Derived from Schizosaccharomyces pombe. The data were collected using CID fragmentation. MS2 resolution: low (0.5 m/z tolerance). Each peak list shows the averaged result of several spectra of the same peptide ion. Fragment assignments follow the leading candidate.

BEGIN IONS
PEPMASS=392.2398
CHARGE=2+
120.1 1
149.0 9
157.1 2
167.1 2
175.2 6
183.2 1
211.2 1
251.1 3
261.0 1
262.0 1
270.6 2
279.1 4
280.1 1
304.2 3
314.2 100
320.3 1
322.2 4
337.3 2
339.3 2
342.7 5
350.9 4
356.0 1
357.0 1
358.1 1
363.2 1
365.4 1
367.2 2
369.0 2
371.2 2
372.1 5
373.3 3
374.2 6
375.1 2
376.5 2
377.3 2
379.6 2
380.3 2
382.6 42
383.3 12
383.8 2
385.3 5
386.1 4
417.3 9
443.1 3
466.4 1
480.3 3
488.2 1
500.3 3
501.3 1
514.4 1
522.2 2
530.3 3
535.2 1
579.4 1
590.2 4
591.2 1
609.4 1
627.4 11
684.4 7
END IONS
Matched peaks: 175.2 y1; 304.2 y2; 314.2 y5^2+; 339.3 a4; 342.7 y6^2+; 367.2 b4; 383.3 precursor-H2O^2+; 417.3 y3; 480.3 b5; 530.3 y4; 627.4 y5; 684.4 y6
Top hit: VGPILER (firm)
Molecular formula: C35H62N10O10
Share of listed intensity explained: 52%
From protein: Protein lsb5 (lsb5, P87308)
Protein positions: 161-167
Species: Schizosaccharomyces pombe
Stretches of unproven order: none